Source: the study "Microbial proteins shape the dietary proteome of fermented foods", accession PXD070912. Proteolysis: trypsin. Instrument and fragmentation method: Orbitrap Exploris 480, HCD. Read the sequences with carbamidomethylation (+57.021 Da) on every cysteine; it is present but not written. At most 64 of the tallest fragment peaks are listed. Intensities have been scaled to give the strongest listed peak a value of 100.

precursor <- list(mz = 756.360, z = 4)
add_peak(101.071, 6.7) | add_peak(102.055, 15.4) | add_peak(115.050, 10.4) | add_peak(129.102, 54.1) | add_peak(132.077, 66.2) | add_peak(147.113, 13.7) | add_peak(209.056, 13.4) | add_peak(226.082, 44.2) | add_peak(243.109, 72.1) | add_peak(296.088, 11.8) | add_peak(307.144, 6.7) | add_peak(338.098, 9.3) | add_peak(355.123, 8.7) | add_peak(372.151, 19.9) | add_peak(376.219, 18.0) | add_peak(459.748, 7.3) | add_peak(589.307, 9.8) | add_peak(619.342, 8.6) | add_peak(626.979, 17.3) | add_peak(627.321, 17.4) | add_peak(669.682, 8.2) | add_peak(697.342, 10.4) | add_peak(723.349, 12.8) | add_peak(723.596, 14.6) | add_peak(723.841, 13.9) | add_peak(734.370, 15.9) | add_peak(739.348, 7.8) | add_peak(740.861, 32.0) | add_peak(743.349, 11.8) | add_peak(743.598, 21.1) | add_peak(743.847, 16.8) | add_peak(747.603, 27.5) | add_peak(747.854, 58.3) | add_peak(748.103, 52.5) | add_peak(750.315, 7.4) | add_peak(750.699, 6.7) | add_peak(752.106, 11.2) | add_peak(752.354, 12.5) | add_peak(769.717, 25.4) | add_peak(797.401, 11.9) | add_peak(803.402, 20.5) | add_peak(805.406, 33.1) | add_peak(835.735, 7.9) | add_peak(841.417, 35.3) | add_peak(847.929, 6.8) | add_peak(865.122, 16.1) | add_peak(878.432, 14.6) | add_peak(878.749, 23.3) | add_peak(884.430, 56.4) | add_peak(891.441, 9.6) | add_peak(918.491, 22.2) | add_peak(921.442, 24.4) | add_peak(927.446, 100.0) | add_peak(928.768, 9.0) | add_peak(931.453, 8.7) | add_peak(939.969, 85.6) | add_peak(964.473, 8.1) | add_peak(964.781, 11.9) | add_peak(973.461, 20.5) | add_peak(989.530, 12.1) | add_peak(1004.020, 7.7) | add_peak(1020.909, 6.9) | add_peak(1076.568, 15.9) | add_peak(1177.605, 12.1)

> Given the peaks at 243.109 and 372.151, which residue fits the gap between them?
The residue mass of glutamate (E) is 129.043, which matches the gap of 129.042.

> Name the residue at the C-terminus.
Lysine, symbol K.

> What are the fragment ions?
147.113 → y1 +K
376.219 → y4 +ASA
619.342 → y6 +KD
734.370 → y7 +D
805.406 → y8 +A
918.491 → y9 +L
459.748 → y9²⁺
989.530 → y10 +A
1076.568 → y11 +S
1177.605 → y12 +T
589.307 → y12²⁺
697.342 → y14²⁺ +SE
740.861 → y15²⁺ +S
797.401 → y16²⁺ +I
847.929 → y17²⁺ +T
891.441 → y18²⁺ +S
939.969 → y19²⁺ +P
626.979 → y19³⁺
1004.020 → y20²⁺ +K
669.682 → y20³⁺
750.699 → y22³⁺ +NE
769.717 → y23³⁺ +G
803.402 → y24³⁺ +T
841.417 → y25³⁺ +N
884.430 → y26³⁺ +E
927.446 → y27³⁺ +E
243.109 → b2 +NQ
372.151 → b3 +E
129.102 → y1-H2O
931.453 → y19-NH3²⁺
226.082 → b2-NH3
355.123 → b3-NH3
752.106 → precursor-NH3⁴⁺
101.071 → immonium Q
102.055 → immonium E
752.354 → precursor-NH3⁴⁺ isotope

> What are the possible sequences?
NQEENTGNEKPSTISSETSALADKDASAK - confident

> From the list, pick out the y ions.
y1, y4, y6, y7, y8, y9, y10, y11, y12, y14, y15, y16, y17, y18, y19, y20, y22, y23, y24, y25, y26 and y27.

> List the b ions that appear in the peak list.
b2 and b3.